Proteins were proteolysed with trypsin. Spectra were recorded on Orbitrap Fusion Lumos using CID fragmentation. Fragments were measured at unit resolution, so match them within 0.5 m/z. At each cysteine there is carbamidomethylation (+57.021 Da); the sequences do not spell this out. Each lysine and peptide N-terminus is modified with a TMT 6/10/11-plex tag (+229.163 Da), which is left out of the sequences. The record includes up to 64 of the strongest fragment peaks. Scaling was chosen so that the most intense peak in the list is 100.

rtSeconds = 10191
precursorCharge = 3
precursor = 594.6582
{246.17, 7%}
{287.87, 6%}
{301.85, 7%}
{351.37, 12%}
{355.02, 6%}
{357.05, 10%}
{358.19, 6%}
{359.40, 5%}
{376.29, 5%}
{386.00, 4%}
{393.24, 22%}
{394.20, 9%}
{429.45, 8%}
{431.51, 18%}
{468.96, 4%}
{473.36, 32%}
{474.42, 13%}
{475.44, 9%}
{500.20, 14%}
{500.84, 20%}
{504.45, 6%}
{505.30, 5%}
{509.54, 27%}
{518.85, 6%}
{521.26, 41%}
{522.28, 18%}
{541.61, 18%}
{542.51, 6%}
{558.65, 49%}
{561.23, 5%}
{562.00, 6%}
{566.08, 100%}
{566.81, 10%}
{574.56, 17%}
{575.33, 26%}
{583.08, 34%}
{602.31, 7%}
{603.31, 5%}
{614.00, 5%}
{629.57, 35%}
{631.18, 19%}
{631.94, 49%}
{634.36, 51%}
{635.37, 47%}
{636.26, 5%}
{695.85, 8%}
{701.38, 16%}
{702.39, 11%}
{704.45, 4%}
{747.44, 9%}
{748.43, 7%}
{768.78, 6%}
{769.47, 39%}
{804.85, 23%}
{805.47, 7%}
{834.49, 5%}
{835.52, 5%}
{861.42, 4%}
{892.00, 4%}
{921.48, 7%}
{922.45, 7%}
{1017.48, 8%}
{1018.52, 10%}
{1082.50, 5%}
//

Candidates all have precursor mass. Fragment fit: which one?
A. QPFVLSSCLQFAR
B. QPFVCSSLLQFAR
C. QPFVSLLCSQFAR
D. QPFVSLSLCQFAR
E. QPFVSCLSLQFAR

Option: B; peptide: QPFVCSSLLQFAR.

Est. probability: 0.99
Fragment matches: y2 at 246.17 | b4++ at 351.37 | y3 at 393.24 | b5++ at 431.51 | b7-H2O++ at 509.54 | y4 at 521.26 | y4 isotope at 522.28 | y9++ at 541.61 | b8-H2O++ at 566.08 | b3 at 602.31 | b9++ at 631.18 | y5 at 634.36 | b10++ at 695.85 | b4 at 701.38 | y6 at 747.44 | b12++ at 804.85 | y7 at 834.49 | b5 at 861.42 | y8 at 921.48 | b7-H2O at 1017.48